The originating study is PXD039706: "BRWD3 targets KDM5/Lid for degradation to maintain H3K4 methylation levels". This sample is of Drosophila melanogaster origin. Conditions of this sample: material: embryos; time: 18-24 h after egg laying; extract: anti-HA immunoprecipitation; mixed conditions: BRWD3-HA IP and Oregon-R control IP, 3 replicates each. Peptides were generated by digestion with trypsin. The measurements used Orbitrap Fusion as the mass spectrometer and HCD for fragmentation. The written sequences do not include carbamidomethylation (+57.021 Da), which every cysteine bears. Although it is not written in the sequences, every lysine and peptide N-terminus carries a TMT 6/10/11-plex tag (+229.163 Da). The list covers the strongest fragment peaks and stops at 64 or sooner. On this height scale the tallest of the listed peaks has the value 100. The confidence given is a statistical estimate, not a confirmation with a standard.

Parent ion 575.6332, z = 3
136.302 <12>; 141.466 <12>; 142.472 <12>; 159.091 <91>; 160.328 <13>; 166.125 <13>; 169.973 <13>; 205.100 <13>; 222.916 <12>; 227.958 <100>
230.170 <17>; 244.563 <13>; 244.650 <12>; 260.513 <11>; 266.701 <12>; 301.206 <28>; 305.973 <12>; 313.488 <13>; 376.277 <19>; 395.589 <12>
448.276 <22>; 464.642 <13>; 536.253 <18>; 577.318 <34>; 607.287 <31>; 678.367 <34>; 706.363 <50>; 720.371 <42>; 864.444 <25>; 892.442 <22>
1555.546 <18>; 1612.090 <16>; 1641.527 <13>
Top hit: AFEEWLLAETMR (99%)
Modifications: only the fixed ones
Error: -1.7 ppm
Matched intensity: 53%
From protein: Alpha-actinin, sarcomeric (Actn, P18091)
Protein positions: 409-420
Organism: Drosophila melanogaster
Observed mass: 1723.878 Da
Order taken from the database: E9-R12
Matched peaks: y4 = 536.253 | y5 = 607.287 | y6 = 720.371 | b1 = 301.206 | b2 = 448.276 | b3 = 577.318 | b4 = 706.363 | b5 = 892.442 | a4 = 678.367 | a5 = 864.444 | imm(W) = 159.091 | whole tag = 230.170